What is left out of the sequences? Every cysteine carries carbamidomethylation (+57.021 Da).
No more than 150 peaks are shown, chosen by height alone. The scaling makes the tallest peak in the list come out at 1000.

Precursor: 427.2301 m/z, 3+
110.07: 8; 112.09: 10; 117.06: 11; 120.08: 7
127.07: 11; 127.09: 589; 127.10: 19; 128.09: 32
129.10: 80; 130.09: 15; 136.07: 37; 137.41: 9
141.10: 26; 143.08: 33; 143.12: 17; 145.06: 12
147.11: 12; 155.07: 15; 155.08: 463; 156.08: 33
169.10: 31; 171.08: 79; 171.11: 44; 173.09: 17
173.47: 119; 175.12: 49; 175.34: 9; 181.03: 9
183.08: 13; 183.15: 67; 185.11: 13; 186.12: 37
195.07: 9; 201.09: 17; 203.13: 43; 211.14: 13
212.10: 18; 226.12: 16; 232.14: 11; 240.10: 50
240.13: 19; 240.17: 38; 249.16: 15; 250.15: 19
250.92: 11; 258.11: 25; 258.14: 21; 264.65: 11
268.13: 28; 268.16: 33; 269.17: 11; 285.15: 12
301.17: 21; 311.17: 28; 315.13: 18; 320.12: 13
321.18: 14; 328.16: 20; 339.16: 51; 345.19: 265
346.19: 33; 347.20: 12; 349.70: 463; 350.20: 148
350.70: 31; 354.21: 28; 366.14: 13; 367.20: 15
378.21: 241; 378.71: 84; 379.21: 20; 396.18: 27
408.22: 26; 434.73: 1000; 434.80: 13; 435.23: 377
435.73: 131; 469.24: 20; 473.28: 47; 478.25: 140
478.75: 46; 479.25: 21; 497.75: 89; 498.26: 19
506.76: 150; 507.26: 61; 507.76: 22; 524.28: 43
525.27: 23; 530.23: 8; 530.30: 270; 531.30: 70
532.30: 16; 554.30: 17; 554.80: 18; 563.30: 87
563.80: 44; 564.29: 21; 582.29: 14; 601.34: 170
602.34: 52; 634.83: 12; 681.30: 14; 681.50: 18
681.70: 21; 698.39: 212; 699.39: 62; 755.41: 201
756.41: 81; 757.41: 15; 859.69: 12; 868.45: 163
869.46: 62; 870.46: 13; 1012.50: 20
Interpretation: GPLGSP[+15.9949]GPAGKP[+15.9949]GR (90%)
Elemental formula: C54H90N18O18
Mass error: +0.3 ppm
Share of listed intensity explained: 91%
Bonds covered: 13 of 13
Precursor neutral mass: 1278.668 Da
Residues the ladder does not order: none
Labelled peaks: 434.73 -> y9++, 127.09 -> a2, 155.08 -> b2, 349.70 -> y7++, 435.23 -> y9++ M+1, 530.30 -> y5, 345.19 -> y3, 378.21 -> y8++, 698.39 -> y7, 755.41 -> y8, 601.34 -> y6, 868.45 -> y9, 506.76 -> y11++, 350.20 -> y7++ M+1, 478.25 -> y10++, 435.73 -> y9++ M+2, 497.75 -> y11-H2O++, 563.30 -> y12++, 378.71 -> y8++ M+1, 756.41 -> y8 M+1, 171.08 -> internal-P[+15.9949]G, 531.30 -> y5 M+1, 183.15 -> internal-PL-CO, 869.46 -> y9 M+1, 699.39 -> y7 M+1, 507.26 -> y11++ M+1, 602.34 -> y6 M+1, 339.16 -> internal-P[+15.9949]GPA, 240.10 -> internal-GSP[+15.9949]-H2O, 175.12 -> y1, 473.28 -> y4, 478.75 -> y10++ M+1, 563.80 -> y12++ M+1, 171.11 -> internal-LG, 524.28 -> internal-P[+15.9949]GPAGK, 240.17 -> a3, 186.12 -> internal-GK, 143.08 -> internal-P[+15.9949]G-CO, 346.19 -> y3 M+1, 156.08 -> b2 M+1, 268.16 -> b3, 128.09 -> a2 M+1, 169.10 -> internal-PA, 350.70 -> y7++ M+2, 354.21 -> internal-PAGK, 268.13 -> internal-P[+15.9949]GP, 396.18 -> internal-P[+15.9949]GPAG, 141.10 -> internal-PA-CO, 408.22 -> y13+++, 258.11 -> internal-GSP[+15.9949], 507.76 -> y11++ M+2, 479.25 -> y10++ M+2, 258.14 -> internal-LGS, 301.17 -> y6++, 328.16 -> y3-NH3, 469.24 -> y10-H2O++, 1012.50 -> y11, 379.21 -> y8++ M+2, 240.13 -> internal-LGS-H2O, 250.15 -> b3-H2O, 498.26 -> y11-H2O++ M+1, 315.13 -> internal-GSP[+15.9949]G, 554.80 -> y12-H2O++ M+1, 554.30 -> y12-H2O++, 143.12 -> internal-LG-CO, 173.09 -> internal-SP[+15.9949]-CO, 201.09 -> internal-SP[+15.9949], 226.12 -> internal-GPA, 757.41 -> y8 M+2, 582.29 -> b7, 211.14 -> internal-PL, 183.08 -> internal-SP[+15.9949]-H2O, 870.46 -> y9 M+2, 145.06 -> internal-GS, 269.17 -> b3 M+1, 232.14 -> y2, 117.06 -> internal-GS-CO, 112.09 -> immonium R-NH3

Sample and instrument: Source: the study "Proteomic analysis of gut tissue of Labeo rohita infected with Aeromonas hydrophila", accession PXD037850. Taxon: Labeo rohita. Conditions of this sample: material: intestine tissue; treatment: vehicle (PBS injection); time: 48 hours post infection. Protease: trypsin. MS instrument: Orbitrap Fusion | fragmentation: HCD.